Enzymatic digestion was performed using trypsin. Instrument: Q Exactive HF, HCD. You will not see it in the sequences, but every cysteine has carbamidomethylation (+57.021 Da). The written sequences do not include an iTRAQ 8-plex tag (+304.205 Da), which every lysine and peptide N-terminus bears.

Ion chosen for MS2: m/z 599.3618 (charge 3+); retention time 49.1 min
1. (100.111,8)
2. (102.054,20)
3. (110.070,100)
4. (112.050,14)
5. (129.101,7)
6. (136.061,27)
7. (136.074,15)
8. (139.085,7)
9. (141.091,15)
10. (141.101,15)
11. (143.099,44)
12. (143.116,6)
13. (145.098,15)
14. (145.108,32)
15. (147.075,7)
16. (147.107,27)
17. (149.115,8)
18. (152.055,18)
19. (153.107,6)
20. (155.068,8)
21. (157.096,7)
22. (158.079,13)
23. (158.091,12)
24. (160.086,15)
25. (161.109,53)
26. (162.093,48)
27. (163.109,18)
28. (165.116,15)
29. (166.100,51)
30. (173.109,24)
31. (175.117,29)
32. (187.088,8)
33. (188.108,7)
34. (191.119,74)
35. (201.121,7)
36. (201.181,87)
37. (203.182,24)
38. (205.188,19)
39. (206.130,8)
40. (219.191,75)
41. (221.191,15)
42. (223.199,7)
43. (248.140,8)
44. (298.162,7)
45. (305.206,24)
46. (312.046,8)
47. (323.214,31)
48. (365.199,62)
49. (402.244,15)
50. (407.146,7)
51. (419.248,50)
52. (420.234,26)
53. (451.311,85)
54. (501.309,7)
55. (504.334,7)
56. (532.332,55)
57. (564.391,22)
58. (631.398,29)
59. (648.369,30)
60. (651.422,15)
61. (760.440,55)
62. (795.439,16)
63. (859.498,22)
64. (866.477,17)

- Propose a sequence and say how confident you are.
    NLVEVANTSLK - secure

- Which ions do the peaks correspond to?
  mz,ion
102.054,imm(E)
305.206,cleaved tag
419.248,b1
451.311,y1
504.334,a2
532.332,b2
564.391,y2
631.398,b3
651.422,y3
760.440,b4
859.498,b5

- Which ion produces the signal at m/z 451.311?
  The peak at m/z 451.311 comes from y1, that is, the last residue (K), charge 1+.

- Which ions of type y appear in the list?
  y1, y2 and y3.

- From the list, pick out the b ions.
  b1, b2, b3, b4 and b5.